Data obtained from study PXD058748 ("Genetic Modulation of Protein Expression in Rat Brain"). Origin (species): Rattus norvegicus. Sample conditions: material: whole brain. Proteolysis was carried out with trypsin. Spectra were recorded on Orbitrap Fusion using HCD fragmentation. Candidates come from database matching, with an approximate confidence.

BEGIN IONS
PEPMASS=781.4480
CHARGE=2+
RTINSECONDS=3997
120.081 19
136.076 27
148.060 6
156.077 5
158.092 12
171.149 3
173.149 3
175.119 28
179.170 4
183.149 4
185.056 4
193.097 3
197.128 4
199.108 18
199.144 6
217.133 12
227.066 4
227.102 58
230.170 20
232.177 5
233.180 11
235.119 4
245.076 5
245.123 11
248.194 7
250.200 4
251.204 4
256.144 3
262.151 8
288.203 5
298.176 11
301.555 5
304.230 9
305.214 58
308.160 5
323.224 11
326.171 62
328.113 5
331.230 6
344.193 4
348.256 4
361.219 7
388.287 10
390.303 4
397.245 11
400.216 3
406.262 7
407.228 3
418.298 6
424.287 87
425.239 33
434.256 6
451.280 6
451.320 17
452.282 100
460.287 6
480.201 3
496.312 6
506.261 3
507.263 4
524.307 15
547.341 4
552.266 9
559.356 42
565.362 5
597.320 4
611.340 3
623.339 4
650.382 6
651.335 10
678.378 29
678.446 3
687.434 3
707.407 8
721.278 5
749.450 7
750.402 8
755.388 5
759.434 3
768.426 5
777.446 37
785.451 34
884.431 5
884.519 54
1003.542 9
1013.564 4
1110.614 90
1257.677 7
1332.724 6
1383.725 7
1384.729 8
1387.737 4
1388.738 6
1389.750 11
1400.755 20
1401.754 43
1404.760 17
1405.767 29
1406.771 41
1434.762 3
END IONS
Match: [TMTpro]-FPEVPEVVVSR, probability 0.99
Chemical formula: C66[13C]7H117N15[15N]2O20
Theoretical neutral mass: 1560.8836 Da
Intensity explained: 62%
Bond coverage: 9 of 10
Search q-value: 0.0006
Protein match: TGF-beta-activated kinase 1 and MAP3K7-binding protein 2 (Tab2, Q5U303)
Species: Rattus norvegicus
Measured neutral mass: 1560.881 Da
Order not shown by the fragments: P5-E6
Peak annotations:
  452.282 b1
  1110.614 y10
  424.287 a1
  326.171 internal-PEV
  305.214 cleaved tag
  227.102 internal-PE
  884.519 y8
  559.356 y5
  777.446 b4
  785.451 y7
  425.239 internal-VPEV
  678.378 b3
  175.119 y1
  120.081 F immonium
  199.108 internal-PE-CO
  524.307 internal-PEVVV
  158.092 y1-NH3
  245.123 y2-NH3
  651.335 internal-PEVPEV
  1003.542 b6
  552.266 internal-PEVPE
  262.151 y2
  361.219 y3
  749.450 a4
  460.287 y4
  199.144 internal-VV
  650.382 a3
  308.160 internal-PEV-H2O
  768.426 y7-NH3
  1013.564 y9
  344.193 y3-NH3
  197.128 internal-VP
  611.340 internal-PEVVVS
  171.149 internal-VV-CO
  759.434 b4-H2O